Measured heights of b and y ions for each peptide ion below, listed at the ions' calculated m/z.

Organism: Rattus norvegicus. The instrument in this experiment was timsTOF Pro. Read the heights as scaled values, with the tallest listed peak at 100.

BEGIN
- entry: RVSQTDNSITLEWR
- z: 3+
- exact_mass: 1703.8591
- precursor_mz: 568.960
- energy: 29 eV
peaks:
{490.2408, 100.0} y3
{444.7121, 81.7} b8^2
{704.3726, 80.7} y5
{409.2320, 70.9} y6^2
{888.4170, 63.4} b8
{471.2674, 61.3} b4
{687.3420, 58.1} b6
{572.3151, 57.0} b5
{1001.5010, 55.9} b9
{603.3250, 46.2} y4
{817.4567, 37.6} y6
{904.4887, 34.4} y7
{801.3849, 12.9} b7
END

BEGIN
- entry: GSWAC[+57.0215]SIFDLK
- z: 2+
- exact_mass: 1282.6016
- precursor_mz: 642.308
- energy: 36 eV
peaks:
{375.2238, 100.0} y3
{722.4083, 81.3} y6
{953.4761, 78.0} y8
{522.2922, 58.3} y4
{882.4390, 53.9} y7
{402.1772, 49.4} b4
{635.3763, 27.5} y5
END

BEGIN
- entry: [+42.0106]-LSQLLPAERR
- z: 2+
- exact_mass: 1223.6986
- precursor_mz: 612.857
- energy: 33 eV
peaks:
{628.3525, 100.0} y5
{371.1925, 51.1} b3
{854.5207, 45.0} y7
{597.3607, 33.9} b5
{741.4366, 29.4} y6
{484.2766, 28.9} b4
{531.2997, 28.3} y4
{982.5792, 26.1} y8
END

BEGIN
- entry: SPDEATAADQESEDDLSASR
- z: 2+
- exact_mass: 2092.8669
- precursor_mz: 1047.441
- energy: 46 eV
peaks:
{500.1987, 100.0} b5
{601.2464, 85.7} b6
{300.1190, 79.1} b3
{892.4006, 68.1} y8
{648.3311, 65.9} y6
{979.4327, 50.5} y9
{743.3206, 49.4} b8
{1115.4487, 48.3} b11
{1422.5979, 48.3} y13
{420.2201, 24.2} y4
{1493.6350, 22.0} y14
END

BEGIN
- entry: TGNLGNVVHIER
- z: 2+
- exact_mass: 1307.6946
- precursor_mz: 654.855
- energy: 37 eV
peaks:
{554.3045, 100.0} y4
{557.2678, 27.6} b6
{923.5057, 22.4} y8
{752.4413, 21.4} y6
{866.4843, 19.4} y7
{417.2456, 19.1} y3
{656.3362, 18.8} b7
{386.2034, 16.4} b4
{273.1194, 15.8} b3
{653.3729, 14.8} y5
{1036.5898, 12.2} y9
{443.2249, 3.3} b5
END

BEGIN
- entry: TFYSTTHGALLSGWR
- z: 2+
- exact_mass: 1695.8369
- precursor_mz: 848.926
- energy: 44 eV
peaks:
{859.4785, 100.0} y8
{996.5374, 62.6} y9
{361.1983, 61.7} y2
{731.4199, 51.4} y6
{802.4570, 45.8} y7
{895.3945, 43.0} b8
{966.4316, 36.5} b9
{1097.5851, 36.5} y10
{1198.6327, 29.9} y11
{1448.7281, 28.0} y13
{838.3730, 22.4} b7
END

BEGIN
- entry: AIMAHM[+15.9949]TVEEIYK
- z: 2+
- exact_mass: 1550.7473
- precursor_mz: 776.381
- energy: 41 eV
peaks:
{310.1761, 100.0} y2
{1129.5016, 93.5} b10
{316.1689, 83.1} b3
{671.3004, 80.5} b6
{772.3480, 72.7} b7
{423.2602, 63.6} y3
{871.4164, 58.4} b8
{780.4138, 55.9} y6
{1165.5558, 55.9} y9
{681.3454, 24.7} y5
{1028.4968, 24.7} y8
{524.2650, 14.3} b5
END

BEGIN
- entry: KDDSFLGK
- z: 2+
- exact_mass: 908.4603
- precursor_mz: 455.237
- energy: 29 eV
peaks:
{781.3727, 100.0} y7
{593.2566, 69.1} b5
{446.1881, 63.6} b4
{204.1343, 54.3} y2
{706.3406, 46.3} b6
{666.3457, 42.0} y6
{359.1561, 37.0} b3
{317.2183, 30.2} y3
{763.3621, 29.6} b7
{551.3188, 29.0} y5
{464.2867, 12.3} y4
END

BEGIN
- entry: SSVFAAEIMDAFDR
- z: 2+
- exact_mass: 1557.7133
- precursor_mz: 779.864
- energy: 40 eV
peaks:
{754.3188, 100.0} y6
{1138.5198, 75.2} y10
{563.2824, 64.7} b6
{867.4029, 60.0} y7
{1067.4827, 58.1} y9
{492.2453, 47.6} b5
{623.2784, 46.7} y5
{421.2082, 39.0} b4
{996.4455, 36.2} y8
{692.3250, 33.3} b7
{508.2514, 28.6} y4
{1285.5881, 10.5} y11
END

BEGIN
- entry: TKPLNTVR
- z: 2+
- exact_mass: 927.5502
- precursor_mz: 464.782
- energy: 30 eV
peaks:
{699.4148, 100.0} y6
{489.2780, 22.2} y4
{602.3621, 20.2} y5
{274.1874, 5.4} y2
{375.2350, 5.1} y3
{230.1499, 5.0} b2
{554.3297, 4.4} b5
{655.3774, 2.8} b6
{827.5098, 2.5} y7
END